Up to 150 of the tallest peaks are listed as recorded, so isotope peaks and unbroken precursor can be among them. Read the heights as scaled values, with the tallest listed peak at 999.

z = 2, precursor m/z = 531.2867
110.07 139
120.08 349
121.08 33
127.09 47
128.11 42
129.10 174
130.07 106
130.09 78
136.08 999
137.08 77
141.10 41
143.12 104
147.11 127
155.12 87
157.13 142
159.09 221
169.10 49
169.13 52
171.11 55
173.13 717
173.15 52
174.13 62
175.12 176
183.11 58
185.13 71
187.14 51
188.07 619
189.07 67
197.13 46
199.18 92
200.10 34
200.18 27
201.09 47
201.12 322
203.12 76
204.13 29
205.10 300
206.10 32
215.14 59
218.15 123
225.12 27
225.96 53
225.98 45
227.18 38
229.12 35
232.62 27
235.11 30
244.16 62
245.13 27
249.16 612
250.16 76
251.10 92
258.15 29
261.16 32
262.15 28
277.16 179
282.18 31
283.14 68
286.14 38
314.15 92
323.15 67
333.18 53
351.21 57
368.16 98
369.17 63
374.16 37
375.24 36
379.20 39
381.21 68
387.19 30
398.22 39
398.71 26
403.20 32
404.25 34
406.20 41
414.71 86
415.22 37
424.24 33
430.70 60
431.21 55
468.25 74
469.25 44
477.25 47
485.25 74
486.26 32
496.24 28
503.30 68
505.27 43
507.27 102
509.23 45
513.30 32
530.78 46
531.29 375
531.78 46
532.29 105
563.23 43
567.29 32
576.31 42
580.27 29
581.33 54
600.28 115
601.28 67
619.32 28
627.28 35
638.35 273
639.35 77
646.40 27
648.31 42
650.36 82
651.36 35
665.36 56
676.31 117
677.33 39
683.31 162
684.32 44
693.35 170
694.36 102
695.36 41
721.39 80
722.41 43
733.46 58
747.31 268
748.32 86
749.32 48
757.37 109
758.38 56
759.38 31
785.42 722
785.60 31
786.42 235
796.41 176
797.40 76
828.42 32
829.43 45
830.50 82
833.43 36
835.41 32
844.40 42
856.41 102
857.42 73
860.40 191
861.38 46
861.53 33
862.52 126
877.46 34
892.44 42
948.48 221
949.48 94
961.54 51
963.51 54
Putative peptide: LYFGLSYAK, probability 0.99
Mods: none; Formula: C53H76N10O13; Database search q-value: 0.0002; Neutral mass: 1060.559 Da; Stretches of unproven order: none
Interpreted peaks:
imm. F	120.08
imm. F iso1	121.08
y1-H2O+	129.10
y1-NH3+	130.09
imm. Y	136.08
imm. Y iso1	137.08
y1+	147.11
y2-NH3+	201.12
y2+	218.15
a2+	249.16
a2+ iso1	250.16
internal-GLS	258.15
b2+	277.16
internal-YFG	368.16
y3+	381.21
y4+	468.25
y4+ iso1	469.25
parent++	531.29
b5-H2O+	576.31
y5+	581.33
y6+	638.35
y7+	785.42
y7+ iso1	786.42
y8+	948.48
y8+ iso1	949.48

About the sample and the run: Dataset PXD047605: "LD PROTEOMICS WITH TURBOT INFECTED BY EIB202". Taxon: Scophthalmus maximus. Conditions of this sample: material: liver lipid droplets; time: 48 hours post-injection; treatment: PBS injection (control). Protease: trypsin. Fragmentation was carried out by HCD, with Q Exactive HF as the instrument.